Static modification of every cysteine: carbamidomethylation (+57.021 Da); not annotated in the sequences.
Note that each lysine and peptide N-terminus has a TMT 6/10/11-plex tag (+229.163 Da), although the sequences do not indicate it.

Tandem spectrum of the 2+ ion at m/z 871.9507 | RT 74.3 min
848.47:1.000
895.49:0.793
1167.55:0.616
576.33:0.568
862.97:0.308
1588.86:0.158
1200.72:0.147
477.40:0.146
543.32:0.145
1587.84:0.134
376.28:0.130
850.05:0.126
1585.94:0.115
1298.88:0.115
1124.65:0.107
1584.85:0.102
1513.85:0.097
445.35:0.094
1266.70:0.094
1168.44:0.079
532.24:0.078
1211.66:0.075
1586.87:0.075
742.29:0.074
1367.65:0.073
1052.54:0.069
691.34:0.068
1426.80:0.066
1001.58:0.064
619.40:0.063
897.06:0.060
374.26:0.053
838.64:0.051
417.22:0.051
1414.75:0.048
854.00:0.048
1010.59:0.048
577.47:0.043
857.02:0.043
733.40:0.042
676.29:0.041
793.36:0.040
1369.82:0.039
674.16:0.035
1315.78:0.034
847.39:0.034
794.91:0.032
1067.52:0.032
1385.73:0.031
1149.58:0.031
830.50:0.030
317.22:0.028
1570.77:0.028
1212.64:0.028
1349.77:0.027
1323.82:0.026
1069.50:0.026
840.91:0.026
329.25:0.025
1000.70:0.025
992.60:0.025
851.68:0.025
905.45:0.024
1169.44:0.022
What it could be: {"SGASSGGDGFDVTK": "almost certain, 99%"}
Modifications: only the fixed ones | Monoisotopic mass: 1741.8888 Da | Precursor mass error: -1.1 ppm | Intensity explained: 74% | Protein's organism: Paratrimastix pyriformis | Measured neutral mass: 1741.887 Da | Order taken from the database: none
Assignments:
848.47:1.000 "b8"
895.49:0.793 "y6"
1167.55:0.616 "b11"
576.33:0.568 "y3"
862.97:0.308 "precursor-H2O++"
1588.86:0.158 "?"
1200.72:0.147 "?"
477.40:0.146 "y2"
543.32:0.145 "?"
1587.84:0.134 "?"
376.28:0.130 "y1"
850.05:0.126 "?"
1585.94:0.115 "?"
1298.88:0.115 "y11"
1124.65:0.107 "y9"
1584.85:0.102 "?"
1513.85:0.097 "?"
445.35:0.094 "b3"
1266.70:0.094 "b12"
1168.44:0.079 "b11 isotope"
532.24:0.078 "b4"
1211.66:0.075 "y10"
1586.87:0.075 "?"
742.29:0.074 "?"
1367.65:0.073 "b13"
1052.54:0.069 "b10"
691.34:0.068 "y4"
1426.80:0.066 "y13"
1001.58:0.064 "?"
619.40:0.063 "b5"
897.06:0.060 "?"
374.26:0.053 "b2"
838.64:0.051 "y5"
417.22:0.051 "a3"
1414.75:0.048 "?"
854.00:0.048 "?"
1010.59:0.048 "y7"
577.47:0.043 "y3 isotope"
857.02:0.043 "?"
733.40:0.042 "b7"
676.29:0.041 "b6"
793.36:0.040 "?"
1369.82:0.039 "y12"
674.16:0.035 "?"
1315.78:0.034 "?"
847.39:0.034 "?"
794.91:0.032 "?"
1067.52:0.032 "y8"
1385.73:0.031 "?"
1149.58:0.031 "b11-H2O"
830.50:0.030 "b8-H2O"
317.22:0.028 "b1"
1570.77:0.028 "?"
1212.64:0.028 "y10 isotope"
1349.77:0.027 "b13-H2O"
1323.82:0.026 "?"
1069.50:0.026 "?"
840.91:0.026 "?"
329.25:0.025 "?"
1000.70:0.025 "?"
992.60:0.025 "y7-H2O"
851.68:0.025 "?"
905.45:0.024 "b9"
1169.44:0.022 "?"

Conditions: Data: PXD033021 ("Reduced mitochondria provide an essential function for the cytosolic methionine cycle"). Species of origin: Paratrimastix pyriformis. Sample conditions: material: cells; tmt channels: differential centrifugation subcellular fractions (LOPIT). Proteolysis: trypsin. Instrument: Orbitrap Fusion; fragmentation: CID. The fragment scans are low resolution (about ±0.5 m/z).